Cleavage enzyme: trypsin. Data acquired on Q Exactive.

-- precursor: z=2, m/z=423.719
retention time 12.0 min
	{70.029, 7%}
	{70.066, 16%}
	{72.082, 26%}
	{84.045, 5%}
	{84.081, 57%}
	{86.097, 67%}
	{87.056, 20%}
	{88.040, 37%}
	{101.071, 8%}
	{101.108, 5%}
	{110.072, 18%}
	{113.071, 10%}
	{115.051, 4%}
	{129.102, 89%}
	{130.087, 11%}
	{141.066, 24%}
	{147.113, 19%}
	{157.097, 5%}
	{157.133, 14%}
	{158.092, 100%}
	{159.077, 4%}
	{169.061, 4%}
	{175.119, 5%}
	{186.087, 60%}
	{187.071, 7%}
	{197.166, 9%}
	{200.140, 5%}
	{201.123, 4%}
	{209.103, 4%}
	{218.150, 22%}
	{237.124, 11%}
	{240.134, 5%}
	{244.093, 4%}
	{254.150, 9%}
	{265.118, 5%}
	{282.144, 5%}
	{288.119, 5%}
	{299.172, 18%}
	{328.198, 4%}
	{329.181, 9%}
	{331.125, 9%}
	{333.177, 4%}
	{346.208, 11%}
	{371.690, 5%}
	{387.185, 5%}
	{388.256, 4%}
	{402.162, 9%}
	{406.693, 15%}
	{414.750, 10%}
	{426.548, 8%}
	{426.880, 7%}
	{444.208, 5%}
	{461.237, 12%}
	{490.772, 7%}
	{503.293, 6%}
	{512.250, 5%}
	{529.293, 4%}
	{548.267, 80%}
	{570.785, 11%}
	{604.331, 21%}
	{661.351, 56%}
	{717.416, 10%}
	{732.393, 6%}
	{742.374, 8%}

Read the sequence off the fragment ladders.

The precursor ion (m/z 423.719, charge 2+) has a neutral mass of 845.423 Da.

y series (read from the C-terminus; start 19.018, water plus a proton):
y1 147.113: +128.095 = K
y2 218.150: +71.037 = A
y3 346.208: +128.058 = Q
y4 461.237: +115.029 = D
y5 548.267: +87.030 = S
y6 661.351: +113.084 = L/I
y7 732.393: +71.042 = A
Gap from the last y ion to MH+: 114.04 = N

b ions, from the N-terminus, starting at a proton (1.007):
b2 186.087: +185.080 = a gap that could be A + N, or G + Q
b3 299.172: +113.085 = L/I

Matched peptide: NAISDQAK. Calculated mass: 845.424 Da. Note that the steps do not separate L from I.

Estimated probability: 0.99
Peak assignments:
m/z 147.11: y(1)+
m/z 218.15: y(2)+
m/z 346.21: y(3)+
m/z 461.24: y(4)+
m/z 548.27: y(5)+
m/z 661.35: y(6)+
m/z 732.39: y(7)+
m/z 186.09: b(2)+
m/z 299.17: b(3)+
m/z 129.10: y(1)-H2O+
m/z 130.09: y(1)-NH3+
m/z 200.14: y(2)-H2O+
m/z 201.12: y(2)-NH3+
m/z 328.20: y(3)-H2O+
m/z 329.18: y(3)-NH3+
m/z 444.21: y(4)-NH3+
m/z 169.06: b(2)-NH3+
m/z 282.14: b(3)-NH3+
m/z 87.06: a(1)+
m/z 158.09: a(2)+
m/z 244.09: int. DQ
m/z 331.13: int. SDQ
m/z 387.19: int. AISD
m/z 402.16: int. SDQA
m/z 84.05: Q-NH3 immonium
m/z 84.08: K-NH3 immonium
m/z 86.10: L/I immonium
m/z 88.04: D immonium
m/z 101.07: Q immonium
m/z 101.11: K immonium